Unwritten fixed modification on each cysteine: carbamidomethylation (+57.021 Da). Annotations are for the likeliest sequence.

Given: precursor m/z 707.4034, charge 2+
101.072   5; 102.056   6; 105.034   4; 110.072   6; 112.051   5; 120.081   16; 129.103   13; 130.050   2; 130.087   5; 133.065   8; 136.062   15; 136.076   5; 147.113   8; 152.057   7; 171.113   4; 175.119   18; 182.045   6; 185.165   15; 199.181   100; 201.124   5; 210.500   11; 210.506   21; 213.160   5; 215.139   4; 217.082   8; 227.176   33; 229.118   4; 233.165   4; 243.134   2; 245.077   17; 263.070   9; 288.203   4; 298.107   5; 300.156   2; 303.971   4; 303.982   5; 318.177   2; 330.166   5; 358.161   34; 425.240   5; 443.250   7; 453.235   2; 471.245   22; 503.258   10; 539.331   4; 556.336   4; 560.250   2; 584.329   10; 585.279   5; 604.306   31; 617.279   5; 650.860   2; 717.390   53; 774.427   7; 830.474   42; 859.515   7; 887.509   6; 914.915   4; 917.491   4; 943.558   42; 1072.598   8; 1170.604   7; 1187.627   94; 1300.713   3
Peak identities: Imm-Q at 101.07, Imm-E at 102.06, y1 at 175.12, a2 at 199.18, int. IN(deam)-CO at 201.12, int. LT at 215.14, int. N(deam)E-CO at 217.08, b2 at 227.18, int. IN(deam) at 229.12, int. EL at 243.13, int. N(deam)E at 245.08, int. IN(deam)E at 358.16, a4 at 443.25, b4-H2O at 453.24, b4 at 471.25, y4 at 503.26, a5 at 556.34, b5 at 584.33, y5 at 604.31, y11 2+ at 650.86, y6 at 717.39, y7 at 830.47, y8 at 943.56, y9 at 1072.60, y10-NH3 at 1170.60, y10 at 1187.63, y11 at 1300.71
Plausible peptides:
1. IIN(deam)ELILTAQER (firm)
Chemical formula: C62H108N16O21; Monoisotopic mass: 1412.7875 Da; Share of listed intensity explained: 70%; Protein's organism: Mus musculus; Observed mass: 1412.792 Da; Order not shown by the fragments: A9-E11

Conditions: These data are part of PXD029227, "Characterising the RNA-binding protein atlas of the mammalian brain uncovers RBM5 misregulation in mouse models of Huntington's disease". Taxon: Mus musculus. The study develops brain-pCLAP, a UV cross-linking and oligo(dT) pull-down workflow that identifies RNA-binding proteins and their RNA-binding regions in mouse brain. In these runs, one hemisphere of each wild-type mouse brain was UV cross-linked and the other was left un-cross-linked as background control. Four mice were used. Sample details: material: brain hemisphere dissociated cells; genotype: wild type (R6/2 littermate); treatment: UV cross-linked (254 nm); extract: oligo(dT) pull-down of RNA-bound peptides; method: Q Exactive HF, C18 nanoLC, DDA. Digestion of the proteins employed trypsin. Fragmentation technique: HCD.